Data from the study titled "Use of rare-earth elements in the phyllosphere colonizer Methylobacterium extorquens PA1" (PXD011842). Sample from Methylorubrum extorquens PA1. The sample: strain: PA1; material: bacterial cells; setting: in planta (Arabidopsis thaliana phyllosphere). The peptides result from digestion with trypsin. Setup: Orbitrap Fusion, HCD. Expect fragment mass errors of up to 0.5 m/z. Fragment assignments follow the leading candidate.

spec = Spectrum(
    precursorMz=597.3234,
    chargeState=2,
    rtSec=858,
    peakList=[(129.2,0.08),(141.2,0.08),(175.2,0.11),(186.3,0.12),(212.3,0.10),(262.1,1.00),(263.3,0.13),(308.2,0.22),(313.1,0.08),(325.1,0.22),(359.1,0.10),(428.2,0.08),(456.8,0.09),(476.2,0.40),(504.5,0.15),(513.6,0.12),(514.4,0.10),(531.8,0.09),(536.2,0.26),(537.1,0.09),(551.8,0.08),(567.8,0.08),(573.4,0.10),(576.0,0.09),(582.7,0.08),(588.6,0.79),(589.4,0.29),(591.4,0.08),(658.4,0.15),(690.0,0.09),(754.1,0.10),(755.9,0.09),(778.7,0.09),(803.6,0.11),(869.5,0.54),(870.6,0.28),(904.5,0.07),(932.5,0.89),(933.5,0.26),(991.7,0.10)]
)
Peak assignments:
m/z 175.2: y1 +R
m/z 262.1: y2 +S
m/z 658.4: y6
m/z 869.5: y8 +PN
m/z 325.1: b3 +APR
m/z 803.6: b8
m/z 932.5: b9 +E
m/z 308.2: b3-NH3
m/z 141.2: a2
m/z 904.5: a9
m/z 504.5: y4 or y9-H2O++
m/z 588.6: precursor-H2O++
m/z 870.6: y8 isotope
m/z 933.5: b9 isotope
Best candidate: APRPNPGLESR (prob. 0.99)
Chemical formula: C50H84N18O16
Monoisotopic mass: 1192.6313 Da
Error: +0.8 ppm
Matched intensity: 61%
Observed mass: 1192.632 Da